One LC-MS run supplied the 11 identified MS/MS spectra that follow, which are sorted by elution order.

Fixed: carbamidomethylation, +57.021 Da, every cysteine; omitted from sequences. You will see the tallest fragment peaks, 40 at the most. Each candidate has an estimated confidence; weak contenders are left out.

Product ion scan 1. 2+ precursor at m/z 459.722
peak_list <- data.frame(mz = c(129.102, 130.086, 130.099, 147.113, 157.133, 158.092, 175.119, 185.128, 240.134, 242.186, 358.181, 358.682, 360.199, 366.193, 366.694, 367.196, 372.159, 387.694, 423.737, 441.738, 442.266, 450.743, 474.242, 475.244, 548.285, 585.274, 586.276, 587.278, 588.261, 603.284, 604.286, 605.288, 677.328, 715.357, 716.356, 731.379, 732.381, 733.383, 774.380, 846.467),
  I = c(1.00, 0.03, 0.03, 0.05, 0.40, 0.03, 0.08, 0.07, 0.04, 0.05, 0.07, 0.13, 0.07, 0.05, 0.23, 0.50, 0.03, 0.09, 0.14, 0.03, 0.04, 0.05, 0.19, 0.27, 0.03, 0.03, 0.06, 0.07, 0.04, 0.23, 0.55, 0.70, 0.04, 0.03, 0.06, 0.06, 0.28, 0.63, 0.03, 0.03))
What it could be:
#1 SGPECGLAK - very likely
Peak annotations: 129.102 (y1-H2O), 130.086 (y1-NH3), 147.113 (y1), 387.694 (y7^2), 548.285 (y5), 677.328 (y6), 774.380 (y7)

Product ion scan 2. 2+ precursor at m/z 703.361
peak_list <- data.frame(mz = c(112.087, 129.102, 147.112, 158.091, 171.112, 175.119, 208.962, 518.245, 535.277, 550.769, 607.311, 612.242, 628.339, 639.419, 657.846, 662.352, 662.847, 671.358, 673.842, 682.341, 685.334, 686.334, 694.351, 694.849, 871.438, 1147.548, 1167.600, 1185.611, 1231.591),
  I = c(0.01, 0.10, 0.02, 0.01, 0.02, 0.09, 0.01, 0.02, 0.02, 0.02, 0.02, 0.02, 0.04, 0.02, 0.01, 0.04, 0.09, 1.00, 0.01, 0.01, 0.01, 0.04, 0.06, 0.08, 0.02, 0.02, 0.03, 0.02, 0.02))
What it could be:
#1 KLEEELEGM[+15.9949]RR - very likely
Peak annotations: 112.087 (immonium R-NH3), 158.091 (y1-NH3), 175.119 (y1), 518.245 (y8^2), 535.277 (y4), 671.358 (prec-CH4SO^2), 694.351 (prec-H2O^2), 694.849 (prec-NH3^2), 871.438 (b7), 1167.600 (b10-CH4SO), 1231.591 (b10)

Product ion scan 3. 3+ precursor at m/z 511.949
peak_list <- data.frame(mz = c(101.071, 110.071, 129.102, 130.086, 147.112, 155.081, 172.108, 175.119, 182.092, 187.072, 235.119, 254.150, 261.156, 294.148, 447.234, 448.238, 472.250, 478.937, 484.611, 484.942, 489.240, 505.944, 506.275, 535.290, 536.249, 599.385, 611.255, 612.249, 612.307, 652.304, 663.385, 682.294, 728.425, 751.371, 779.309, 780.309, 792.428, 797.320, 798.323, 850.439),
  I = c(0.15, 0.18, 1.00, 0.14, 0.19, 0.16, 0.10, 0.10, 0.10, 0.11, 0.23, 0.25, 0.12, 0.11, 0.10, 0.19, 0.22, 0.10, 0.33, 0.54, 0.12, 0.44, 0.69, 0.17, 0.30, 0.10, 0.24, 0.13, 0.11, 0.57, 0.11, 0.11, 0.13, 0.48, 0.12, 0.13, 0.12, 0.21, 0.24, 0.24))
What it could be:
#1 QAAKTEIEKLQM[+15.9949]K - very likely
Peak annotations: 101.071 (a1), 129.102 (y1-H2O), 130.086 (y1-NH3), 147.112 (y1), 172.108 (a2), 182.092 (b2-H2O), 294.148 (y2), 505.944 (prec-H2O^3), 506.275 (prec-NH3^3), 535.290 (y4), 599.385 (y5-CH4SO), 663.385 (y5), 728.425 (y6-CH4SO), 792.428 (y6)
Further peaks fit a co-eluting peptide: HPGDFGADAQGAM[+15.9949]NK, 3+, precursor 511.22. Ions: 235.119 (b2), 261.156 (y2), 536.249 (y5), 611.255 (b6), 682.294 (b7), 797.320 (b8)

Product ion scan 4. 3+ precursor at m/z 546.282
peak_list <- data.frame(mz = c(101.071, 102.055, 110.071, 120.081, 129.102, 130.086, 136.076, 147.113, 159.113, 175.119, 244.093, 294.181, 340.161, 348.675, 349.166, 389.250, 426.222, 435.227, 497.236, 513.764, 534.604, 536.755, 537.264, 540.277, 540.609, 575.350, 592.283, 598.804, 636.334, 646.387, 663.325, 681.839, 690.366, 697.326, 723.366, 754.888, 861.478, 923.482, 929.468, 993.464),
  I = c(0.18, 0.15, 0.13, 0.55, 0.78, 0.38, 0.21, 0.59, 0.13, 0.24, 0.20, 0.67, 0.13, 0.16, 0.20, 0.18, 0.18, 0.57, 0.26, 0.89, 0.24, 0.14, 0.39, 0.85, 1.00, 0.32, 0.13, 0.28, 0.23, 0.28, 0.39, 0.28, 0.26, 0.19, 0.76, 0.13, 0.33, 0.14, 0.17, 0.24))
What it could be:
#1 QEGRKDSLSVNEFK - near certain
Peak annotations: 101.071 (a1), 102.055 (immonium E), 120.081 (immonium F), 129.102 (y1-H2O), 130.086 (y1-NH3), 147.113 (y1), 244.093 (NE internal), 294.181 (y2), 348.675 (b6-H2O^2), 349.166 (b6-NH3^2), 537.264 (y4), 540.277 (prec-H2O^3), 540.609 (prec-NH3^3), 598.804 (b11-H2O^2), 636.334 (y5), 663.325 (b12-H2O^2), 690.366 (y12^2), 697.326 (b6-NH3), 723.366 (y6), 754.888 (y13^2), 923.482 (y8)

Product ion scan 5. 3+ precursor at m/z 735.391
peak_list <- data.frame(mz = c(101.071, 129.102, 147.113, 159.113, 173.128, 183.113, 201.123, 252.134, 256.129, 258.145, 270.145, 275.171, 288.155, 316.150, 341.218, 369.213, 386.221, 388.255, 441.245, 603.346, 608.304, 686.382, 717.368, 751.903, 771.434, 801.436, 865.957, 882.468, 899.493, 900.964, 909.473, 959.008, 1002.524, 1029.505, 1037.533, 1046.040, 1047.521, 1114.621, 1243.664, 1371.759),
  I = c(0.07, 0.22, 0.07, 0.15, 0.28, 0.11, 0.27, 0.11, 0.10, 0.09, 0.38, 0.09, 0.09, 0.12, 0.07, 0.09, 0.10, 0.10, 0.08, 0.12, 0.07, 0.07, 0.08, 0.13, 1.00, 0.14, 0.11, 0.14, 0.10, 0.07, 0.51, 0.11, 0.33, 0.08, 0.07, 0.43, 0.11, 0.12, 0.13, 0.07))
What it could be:
#1 ISSVSEVMKESKQPASQLQK - near certain
Peak annotations: 101.071 (immonium Q), 129.102 (y1-H2O), 147.113 (y1), 173.128 (a2), 183.113 (b2-H2O), 201.123 (b2), 256.129 (PAS internal), 258.145 (y2-NH3), 270.145 (b3-H2O), 275.171 (y2), 288.155 (b3), 316.150 (VSE internal), 369.213 (b4-H2O), 386.221 (y7^2), 388.255 (y3), 441.245 (y8-H2O^2), 603.346 (y5), 686.382 (y12^2), 717.368 (b13^2), 751.903 (y13^2), 771.434 (y7), 801.436 (y14^2), 865.957 (y15^2), 882.468 (y8-NH3), 899.493 (y8), 900.964 (y16-NH3^2), 909.473 (y16^2), 959.008 (y17^2), 1002.524 (y18^2), 1037.533 (y19-NH3^2), 1046.040 (y19^2), 1114.621 (y10), 1243.664 (y11), 1371.759 (y12)

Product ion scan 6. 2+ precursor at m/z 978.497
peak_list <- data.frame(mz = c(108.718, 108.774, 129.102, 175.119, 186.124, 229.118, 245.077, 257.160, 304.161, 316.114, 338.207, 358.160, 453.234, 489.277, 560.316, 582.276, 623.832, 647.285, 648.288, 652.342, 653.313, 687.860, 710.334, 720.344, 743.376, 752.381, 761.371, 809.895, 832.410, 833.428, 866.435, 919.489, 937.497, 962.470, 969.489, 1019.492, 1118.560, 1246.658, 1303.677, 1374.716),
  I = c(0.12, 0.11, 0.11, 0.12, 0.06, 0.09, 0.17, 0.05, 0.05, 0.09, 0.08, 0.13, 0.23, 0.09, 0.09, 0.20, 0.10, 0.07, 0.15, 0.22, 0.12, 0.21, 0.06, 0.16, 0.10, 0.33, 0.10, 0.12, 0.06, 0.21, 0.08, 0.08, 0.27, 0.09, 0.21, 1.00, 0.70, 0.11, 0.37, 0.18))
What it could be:
#1 [-17.0265]-QILDEAGKVGELCAGKER - near certain
Peak annotations: 175.119 (y1), 186.124 (GK internal), 229.118 (LD internal), 245.077 (DE internal), 257.160 (AGK internal), 304.161 (y2), 316.114 (DEA internal), 338.207 (b3), 358.160 (LDE internal), 453.234 (b4), 489.277 (y4), 560.316 (y5), 582.276 (b5), 623.832 (y11^2), 652.342 (y12^2), 653.313 (b6), 687.860 (y13^2), 710.334 (b7), 720.344 (y6), 743.376 (y14-H2O^2), 752.381 (y14^2), 809.895 (y15^2), 833.428 (y7), 866.435 (y16^2), 919.489 (b9-H2O), 937.497 (b9), 962.470 (y8), 969.489 (prec-H2O^2), 1019.492 (y9), 1118.560 (y10), 1246.658 (y11), 1303.677 (y12), 1374.716 (y13)

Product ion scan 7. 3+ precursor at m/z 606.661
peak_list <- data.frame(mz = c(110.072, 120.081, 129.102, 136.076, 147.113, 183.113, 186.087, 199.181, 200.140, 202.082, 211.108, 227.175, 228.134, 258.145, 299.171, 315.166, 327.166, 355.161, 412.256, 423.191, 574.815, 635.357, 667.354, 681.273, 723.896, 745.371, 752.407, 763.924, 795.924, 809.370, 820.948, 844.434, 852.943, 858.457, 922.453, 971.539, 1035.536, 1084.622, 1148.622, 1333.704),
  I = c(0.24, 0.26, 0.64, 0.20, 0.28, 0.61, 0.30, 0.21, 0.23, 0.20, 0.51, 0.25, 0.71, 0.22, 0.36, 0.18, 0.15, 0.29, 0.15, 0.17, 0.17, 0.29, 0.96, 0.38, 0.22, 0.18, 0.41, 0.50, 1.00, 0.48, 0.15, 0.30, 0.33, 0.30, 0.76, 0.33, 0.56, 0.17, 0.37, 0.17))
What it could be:
#1 LNSGLGQLILKEEM[+15.9949]EK - near certain
Peak annotations: 129.102 (y1-H2O), 147.113 (y1), 186.087 (GQ internal), 199.181 (LI-CO internal), 200.140 (a2), 202.082 (NS internal), 211.108 (b2-NH3), 227.175 (LI internal), 228.134 (b2), 258.145 (y2-H2O), 299.171 (LGQ internal), 315.166 (b3), 355.161 (b4-NH3), 412.256 (LGQL internal), 423.191 (y3), 574.815 (y9^2), 635.357 (y11-CH4SO^2), 667.354 (y11^2), 681.273 (y5), 723.896 (y12^2), 745.371 (y6-CH4SO), 752.407 (y13^2), 763.924 (y14-CH4SO^2), 795.924 (y14^2), 809.370 (y6), 820.948 (y15-CH4SO^2), 844.434 (y15-NH3^2), 852.943 (y15^2), 858.457 (y7-CH4SO), 922.453 (y7), 971.539 (y8-CH4SO), 1035.536 (y8), 1084.622 (y9-CH4SO), 1148.622 (y9), 1333.704 (y11)

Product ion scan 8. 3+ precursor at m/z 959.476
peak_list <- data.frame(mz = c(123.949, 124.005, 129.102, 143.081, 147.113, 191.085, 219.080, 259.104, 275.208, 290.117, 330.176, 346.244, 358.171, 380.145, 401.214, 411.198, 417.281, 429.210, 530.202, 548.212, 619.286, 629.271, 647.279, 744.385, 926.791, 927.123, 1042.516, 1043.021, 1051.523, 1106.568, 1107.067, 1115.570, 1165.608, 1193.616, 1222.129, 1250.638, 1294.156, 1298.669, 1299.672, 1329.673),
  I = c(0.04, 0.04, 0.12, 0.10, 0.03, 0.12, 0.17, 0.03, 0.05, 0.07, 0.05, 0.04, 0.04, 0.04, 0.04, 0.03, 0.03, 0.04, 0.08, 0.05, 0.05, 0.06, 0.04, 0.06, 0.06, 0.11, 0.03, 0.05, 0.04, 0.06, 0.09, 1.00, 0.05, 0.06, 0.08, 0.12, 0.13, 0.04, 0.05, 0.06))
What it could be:
#1 SMASGGGVPTDEEQATGLEREIMLAAKK - very likely
Peak annotations: 129.102 (y1-H2O), 143.081 (AA internal), 147.113 (y1), 191.085 (a2), 219.080 (b2), 259.104 (SGGG internal), 275.208 (y2), 290.117 (b3), 346.244 (y3), 358.171 (QATG internal), 417.281 (y4), 530.202 (b7-H2O), 548.212 (b7), 619.286 (a8), 629.271 (b8-H2O), 647.279 (b8), 1106.568 (y20-H2O^2), 1107.067 (y20-NH3^2), 1115.570 (y20^2), 1193.616 (y22^2), 1222.129 (y23^2), 1250.638 (y24^2), 1294.156 (y25^2), 1329.673 (y26^2)

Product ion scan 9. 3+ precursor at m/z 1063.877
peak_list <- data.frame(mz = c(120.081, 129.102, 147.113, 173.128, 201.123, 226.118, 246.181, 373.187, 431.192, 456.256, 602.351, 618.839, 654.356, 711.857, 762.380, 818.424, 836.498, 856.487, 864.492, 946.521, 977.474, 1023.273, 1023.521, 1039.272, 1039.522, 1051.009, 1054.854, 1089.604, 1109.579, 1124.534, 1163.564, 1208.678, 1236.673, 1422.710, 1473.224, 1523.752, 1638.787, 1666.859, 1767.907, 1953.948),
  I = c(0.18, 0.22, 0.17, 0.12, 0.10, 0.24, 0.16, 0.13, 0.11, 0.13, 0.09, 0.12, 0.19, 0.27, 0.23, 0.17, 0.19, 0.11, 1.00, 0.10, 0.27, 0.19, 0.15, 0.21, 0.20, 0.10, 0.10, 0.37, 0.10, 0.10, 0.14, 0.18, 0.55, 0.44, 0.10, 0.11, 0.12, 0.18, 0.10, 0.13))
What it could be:
#1 VRAEPTPLPQFPFADTPDTYKSEAGVEVK - near certain
Peak annotations: 120.081 (b2-NH3^2), 129.102 (y1-H2O), 147.113 (y1), 226.118 (PQ internal), 246.181 (y2), 373.187 (PQF internal), 431.192 (PFAD internal), 456.256 (b4), 602.351 (y6), 618.839 (b11^2), 654.356 (b6), 711.857 (y13^2), 762.380 (y14^2), 818.424 (y8), 836.498 (a8), 864.492 (b8), 946.521 (y9), 977.474 (y18^2), 1051.009 (y19^2), 1089.604 (b10), 1109.579 (y10), 1163.564 (y21^2), 1208.678 (a11), 1236.673 (b11), 1422.710 (y13), 1523.752 (y14), 1638.787 (y15), 1666.859 (b15), 1767.907 (b16), 1953.948 (y18)

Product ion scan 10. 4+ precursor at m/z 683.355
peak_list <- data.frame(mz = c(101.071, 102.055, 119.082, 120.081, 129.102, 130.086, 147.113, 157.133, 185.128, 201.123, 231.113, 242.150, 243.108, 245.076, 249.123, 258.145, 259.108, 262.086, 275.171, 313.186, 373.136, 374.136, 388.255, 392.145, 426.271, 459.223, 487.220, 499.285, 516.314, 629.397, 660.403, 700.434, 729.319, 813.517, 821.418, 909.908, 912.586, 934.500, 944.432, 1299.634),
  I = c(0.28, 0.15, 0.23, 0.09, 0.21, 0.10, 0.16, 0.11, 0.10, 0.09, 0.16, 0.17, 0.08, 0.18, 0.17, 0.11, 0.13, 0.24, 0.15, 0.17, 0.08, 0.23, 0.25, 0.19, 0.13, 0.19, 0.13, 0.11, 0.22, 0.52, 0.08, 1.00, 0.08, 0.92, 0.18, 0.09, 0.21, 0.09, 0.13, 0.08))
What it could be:
#1 EFDINQQNSKIEDEQVLALQLQK - very likely
Peak annotations: 101.071 (immonium Q), 102.055 (a1), 120.081 (immonium F), 129.102 (y1-H2O), 130.086 (y1-NH3), 147.113 (y1), 157.133 (LA-CO internal), 185.128 (LA internal), 242.150 (LQ internal), 243.108 (NQ internal), 245.076 (ED internal), 249.123 (a2), 258.145 (y2-NH3), 259.108 (b2-H2O), 275.171 (y2), 313.186 (ALQ internal), 373.136 (DEQ internal), 374.136 (b3-H2O), 388.255 (y3), 392.145 (b3), 426.271 (LALQ internal), 487.220 (b4-H2O), 499.285 (y4-NH3), 516.314 (y4), 629.397 (y5), 700.434 (y6), 729.319 (b6-H2O), 813.517 (y7), 909.908 (b15^2), 912.586 (y8), 1299.634 (b11-H2O)

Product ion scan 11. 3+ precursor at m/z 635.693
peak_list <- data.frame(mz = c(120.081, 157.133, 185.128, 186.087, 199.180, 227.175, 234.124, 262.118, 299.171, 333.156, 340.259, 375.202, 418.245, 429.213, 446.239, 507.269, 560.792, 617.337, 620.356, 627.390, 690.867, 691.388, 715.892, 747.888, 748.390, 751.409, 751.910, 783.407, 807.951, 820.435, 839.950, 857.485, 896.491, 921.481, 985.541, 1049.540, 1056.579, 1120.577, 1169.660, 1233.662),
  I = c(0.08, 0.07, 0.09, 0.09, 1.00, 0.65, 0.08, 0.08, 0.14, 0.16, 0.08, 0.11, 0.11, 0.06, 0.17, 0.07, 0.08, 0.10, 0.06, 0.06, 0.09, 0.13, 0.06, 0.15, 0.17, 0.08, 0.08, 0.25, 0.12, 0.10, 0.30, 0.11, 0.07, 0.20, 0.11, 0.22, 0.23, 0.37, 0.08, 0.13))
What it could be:
#1 ILLANFLAQTEALM[+15.9949]RGK - near certain
Peak annotations: 120.081 (immonium F), 157.133 (LA-CO internal), 185.128 (LA internal), 186.087 (AN internal), 199.180 (a2), 227.175 (b2), 234.124 (NF-CO internal), 262.118 (NF internal), 299.171 (LAN internal), 333.156 (ANF internal), 340.259 (b3), 375.202 (NFL internal), 446.239 (LANF internal), 507.269 (y4), 560.792 (y10^2), 617.337 (y11^2), 620.356 (y5), 627.390 (y6-CH4SO), 690.867 (y12^2), 691.388 (y6), 715.892 (y13-CH4SO^2), 747.888 (y13^2), 748.390 (y13^2 iso1), 751.409 (y14-CH4SO^2), 751.910 (y14-CH4SO^2 iso1), 783.407 (y14^2), 807.951 (y15-CH4SO^2), 820.435 (y7), 839.950 (y15^2), 857.485 (y8-CH4SO), 896.491 (y16^2), 921.481 (y8), 985.541 (y9-CH4SO), 1049.540 (y9), 1056.579 (y10-CH4SO), 1120.577 (y10), 1169.660 (y11-CH4SO), 1233.662 (y11)

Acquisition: Material from Homo sapiens was analysed. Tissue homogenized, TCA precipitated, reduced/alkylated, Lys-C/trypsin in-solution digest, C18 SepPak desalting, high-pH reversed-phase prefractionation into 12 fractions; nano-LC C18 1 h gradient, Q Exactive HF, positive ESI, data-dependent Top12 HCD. Sample conditions: material: right atrium biopsy; clinical group: mitral valve regurgitation; fraction: 8. The protease here was trypsin. For these spectra the fragmentation method was HCD.